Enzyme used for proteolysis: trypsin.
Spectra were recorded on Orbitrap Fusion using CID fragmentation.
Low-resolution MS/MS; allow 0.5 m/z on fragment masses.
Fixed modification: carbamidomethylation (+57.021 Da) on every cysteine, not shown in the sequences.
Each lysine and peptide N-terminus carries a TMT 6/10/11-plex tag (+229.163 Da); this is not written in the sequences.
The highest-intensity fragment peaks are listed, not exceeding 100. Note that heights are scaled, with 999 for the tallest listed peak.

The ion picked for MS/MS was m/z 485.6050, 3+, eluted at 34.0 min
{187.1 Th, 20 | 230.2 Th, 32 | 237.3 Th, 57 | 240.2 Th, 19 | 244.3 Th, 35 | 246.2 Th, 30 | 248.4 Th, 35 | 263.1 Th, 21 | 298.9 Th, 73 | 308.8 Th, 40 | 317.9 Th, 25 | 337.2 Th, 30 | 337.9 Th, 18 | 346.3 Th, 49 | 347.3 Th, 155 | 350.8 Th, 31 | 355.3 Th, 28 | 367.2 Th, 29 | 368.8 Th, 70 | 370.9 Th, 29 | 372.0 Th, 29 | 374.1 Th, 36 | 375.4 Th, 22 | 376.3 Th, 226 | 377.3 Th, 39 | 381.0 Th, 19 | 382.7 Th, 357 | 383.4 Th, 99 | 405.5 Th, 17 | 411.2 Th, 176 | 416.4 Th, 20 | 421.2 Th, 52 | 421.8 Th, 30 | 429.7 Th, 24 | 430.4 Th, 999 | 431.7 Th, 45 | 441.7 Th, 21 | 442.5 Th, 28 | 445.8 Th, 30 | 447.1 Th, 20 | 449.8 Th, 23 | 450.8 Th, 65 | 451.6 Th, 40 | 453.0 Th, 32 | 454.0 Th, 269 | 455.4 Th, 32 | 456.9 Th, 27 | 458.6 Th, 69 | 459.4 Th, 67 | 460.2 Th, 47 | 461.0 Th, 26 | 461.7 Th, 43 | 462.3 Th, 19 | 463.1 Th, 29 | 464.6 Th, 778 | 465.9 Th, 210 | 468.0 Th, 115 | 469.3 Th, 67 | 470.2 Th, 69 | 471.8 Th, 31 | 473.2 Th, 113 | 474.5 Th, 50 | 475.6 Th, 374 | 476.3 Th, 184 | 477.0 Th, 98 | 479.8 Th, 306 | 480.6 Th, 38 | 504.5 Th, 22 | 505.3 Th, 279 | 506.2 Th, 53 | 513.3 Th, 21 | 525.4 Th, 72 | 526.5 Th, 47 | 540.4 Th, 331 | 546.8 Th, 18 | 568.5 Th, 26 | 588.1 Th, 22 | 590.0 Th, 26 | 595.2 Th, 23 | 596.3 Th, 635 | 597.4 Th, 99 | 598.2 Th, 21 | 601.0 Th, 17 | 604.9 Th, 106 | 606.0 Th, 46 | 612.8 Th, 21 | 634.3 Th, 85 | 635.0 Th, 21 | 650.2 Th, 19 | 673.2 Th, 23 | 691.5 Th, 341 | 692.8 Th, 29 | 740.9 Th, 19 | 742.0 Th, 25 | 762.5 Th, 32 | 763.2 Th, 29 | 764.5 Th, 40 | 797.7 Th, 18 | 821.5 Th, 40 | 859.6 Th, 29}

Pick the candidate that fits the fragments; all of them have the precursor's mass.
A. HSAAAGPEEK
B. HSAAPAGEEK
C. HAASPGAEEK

Candidate B. b and y ions matched to peaks: 17 for A, 23 for B and 16 for C.

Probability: 0.99
Peaks accounted for:
mz,ion
347.3,b5++
367.2,b1+
376.3,y1+
377.3,y1+ M+1
382.7,b6++
411.2,b7++
430.4,y6++
465.9,y7++
475.6,b8++
479.8,parent-H2O+++
505.3,y2+
506.2,y2+ M+1
540.4,b9++
596.3,b4+
597.4,b4+ M+1
634.3,y3+
691.5,y4+
762.5,y5+